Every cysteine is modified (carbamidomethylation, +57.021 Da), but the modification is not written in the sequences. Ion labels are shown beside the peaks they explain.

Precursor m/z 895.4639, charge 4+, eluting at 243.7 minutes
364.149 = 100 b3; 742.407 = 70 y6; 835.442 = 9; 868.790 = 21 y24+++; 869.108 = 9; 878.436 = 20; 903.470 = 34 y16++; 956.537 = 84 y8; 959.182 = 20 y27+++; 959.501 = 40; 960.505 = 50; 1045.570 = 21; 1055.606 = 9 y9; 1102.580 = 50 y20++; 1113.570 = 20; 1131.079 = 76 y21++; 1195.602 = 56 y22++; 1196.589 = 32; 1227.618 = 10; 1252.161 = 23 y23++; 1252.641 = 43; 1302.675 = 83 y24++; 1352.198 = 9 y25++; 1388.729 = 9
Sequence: YAELNLTAVTLEGDAVLHTGFGNHVTLPIEVER
Chance of being right: 90%
Formula: C160H252N42O51
Calculated monoisotopic mass: 3577.8417 Da
Bonds covered: 12 of 32
From protein: Glycosyltransferase family 2 protein (PP_4939, Q88D88)
Position in protein: 194-226
Protein's organism: Pseudomonas putida
Order taken from the database: Y1-E3, L4-L6, T7-A8, D14-L17, H18-H24, T26-L27, P28-R33

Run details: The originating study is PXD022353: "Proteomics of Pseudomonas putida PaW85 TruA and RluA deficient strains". The sample was obtained from Pseudomonas putida KT2440. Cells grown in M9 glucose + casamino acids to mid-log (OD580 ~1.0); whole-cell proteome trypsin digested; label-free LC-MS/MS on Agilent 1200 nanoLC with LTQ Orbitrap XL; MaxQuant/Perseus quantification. Conditions of this sample: strain: PaW85 (KT2440 isogenic); material: whole cells; genotype: wild type; medium: M9 glucose + casamino acids; time: mid-log phase. Proteins were subjected to digestion with trypsin. Which instrument? LTQ Orbitrap XL.